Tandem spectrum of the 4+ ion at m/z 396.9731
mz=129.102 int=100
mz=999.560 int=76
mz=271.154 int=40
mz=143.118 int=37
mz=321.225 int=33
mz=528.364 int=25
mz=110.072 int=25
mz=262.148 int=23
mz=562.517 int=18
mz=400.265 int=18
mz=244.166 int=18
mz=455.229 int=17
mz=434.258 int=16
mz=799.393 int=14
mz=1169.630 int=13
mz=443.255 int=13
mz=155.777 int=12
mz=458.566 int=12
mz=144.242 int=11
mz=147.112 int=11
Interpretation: SKEQINEDIKRPK, 99%
Modified residues: none
Calculated monoisotopic mass: 1583.8631 Da
Explained intensity: 61%
Measured neutral mass: 1583.863 Da
Labelled peaks:
y(1): 147.112
y(2): 244.166
y(3): 400.265
y(4): 528.364
y(5)^2+: 321.225
y(7)^2+: 443.255
y(8): 999.560
y(1)-18: 129.102
y(7)-18^2+: 434.258
b(4)-18: 455.229

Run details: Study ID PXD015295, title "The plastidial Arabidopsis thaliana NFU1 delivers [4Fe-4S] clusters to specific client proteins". Organism of origin: Arabidopsis thaliana. The study examines which chloroplast iron-sulfur proteins receive [4Fe-4S] clusters from the Arabidopsis transfer protein NFU1. Conditions of this sample: material: seedlings; time: 14 days; extract: anti-GFP co-immunoprecipitate. Proteins were proteolysed with trypsin. The spectra were recorded on Q Exactive. Where isotope peaks gave a fragment's charge, it was converted to its singly charged m/z.